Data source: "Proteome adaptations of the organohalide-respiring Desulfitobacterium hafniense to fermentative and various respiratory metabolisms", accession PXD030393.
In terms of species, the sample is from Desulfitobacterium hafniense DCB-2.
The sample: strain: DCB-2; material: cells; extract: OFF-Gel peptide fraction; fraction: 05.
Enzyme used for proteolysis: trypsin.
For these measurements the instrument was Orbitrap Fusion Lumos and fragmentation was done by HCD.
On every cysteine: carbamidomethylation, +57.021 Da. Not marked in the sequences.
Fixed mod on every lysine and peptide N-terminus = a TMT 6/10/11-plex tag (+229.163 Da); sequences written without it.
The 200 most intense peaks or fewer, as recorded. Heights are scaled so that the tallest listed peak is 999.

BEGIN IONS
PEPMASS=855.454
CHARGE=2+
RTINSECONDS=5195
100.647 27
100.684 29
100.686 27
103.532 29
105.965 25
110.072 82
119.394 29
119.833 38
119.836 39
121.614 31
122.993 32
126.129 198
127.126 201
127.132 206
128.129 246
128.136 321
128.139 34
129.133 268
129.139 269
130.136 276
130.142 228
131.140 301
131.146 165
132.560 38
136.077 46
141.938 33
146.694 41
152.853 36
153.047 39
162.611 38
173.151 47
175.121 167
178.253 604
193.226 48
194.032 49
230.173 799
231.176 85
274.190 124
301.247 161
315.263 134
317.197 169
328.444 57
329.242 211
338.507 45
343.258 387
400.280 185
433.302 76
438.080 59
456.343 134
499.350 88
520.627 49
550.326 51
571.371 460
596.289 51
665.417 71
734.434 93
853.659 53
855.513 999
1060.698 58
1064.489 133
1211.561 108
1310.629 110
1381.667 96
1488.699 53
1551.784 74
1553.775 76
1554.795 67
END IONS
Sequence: VAVFGAGNVAM[+31.9898]DAAR
Reliability: outside chance, 35%
Ion assignments: 230.173: cleaved tag, 128.136: reporter ion, 131.140: reporter ion, 130.136: reporter ion, 129.139: reporter ion, 129.133: reporter ion, 128.129: reporter ion, 130.142: reporter ion, 329.242: b1+, 127.132: reporter ion, 127.126: reporter ion, 126.129: reporter ion, 400.280: b2+, 317.197: y3+, 175.121: y1+, 131.146: reporter ion, 301.247: a1+, 1064.489: y11+, 1310.629: y13+, 1211.561: y12+, 1381.667: y14+, 499.350: b3+, 231.176: cleaved tag isotope, 128.139: reporter ion